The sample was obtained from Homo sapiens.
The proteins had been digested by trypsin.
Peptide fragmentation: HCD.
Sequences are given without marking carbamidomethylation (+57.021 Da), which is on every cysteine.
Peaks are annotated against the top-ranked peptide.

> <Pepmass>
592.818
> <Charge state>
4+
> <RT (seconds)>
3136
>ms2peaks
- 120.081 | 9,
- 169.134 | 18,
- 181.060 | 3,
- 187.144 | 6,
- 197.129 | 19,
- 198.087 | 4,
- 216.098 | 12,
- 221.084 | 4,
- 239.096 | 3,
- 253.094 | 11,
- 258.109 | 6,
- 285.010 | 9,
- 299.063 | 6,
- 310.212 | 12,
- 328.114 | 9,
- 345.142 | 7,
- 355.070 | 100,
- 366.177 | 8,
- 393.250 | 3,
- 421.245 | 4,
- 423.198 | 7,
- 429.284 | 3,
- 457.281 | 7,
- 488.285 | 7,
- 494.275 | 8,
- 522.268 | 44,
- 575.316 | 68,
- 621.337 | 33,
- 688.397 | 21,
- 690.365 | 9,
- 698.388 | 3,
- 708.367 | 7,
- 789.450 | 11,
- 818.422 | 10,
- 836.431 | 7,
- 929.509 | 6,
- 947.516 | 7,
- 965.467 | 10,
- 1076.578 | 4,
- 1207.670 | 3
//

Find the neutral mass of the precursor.
2367.243 Da, the result of (m/z minus 1.00728) times 4.

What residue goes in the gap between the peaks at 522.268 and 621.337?
The match is valine (V): gap 99.069, residue mass 99.068.

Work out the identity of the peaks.
575.316 y5, 522.268 b5, 621.337 b6, 688.397 y6, 197.129 int(PV), 169.134 int(PV-CO), 216.098 int(SQ), 310.212 int(PVL), 253.094 b2, 789.450 y7, 965.467 b9, 818.422 b8-H2O, 120.081 F immonium, 690.365 b7-H2O, 494.275 a5, 366.177 b3, 836.431 b8, 423.198 b4, 708.367 b7, 457.281 int(PVLF), 488.285 y4, 345.142 int(SQE), 947.516 y9, 929.509 y9-H2O, 258.109 int(QE), 198.087 int(SQ-H2O), 1076.578 y10-H2O, 1207.670 y11

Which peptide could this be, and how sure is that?
DHIGVVSQEPVLFGTTISNNIK (confidence 0.99)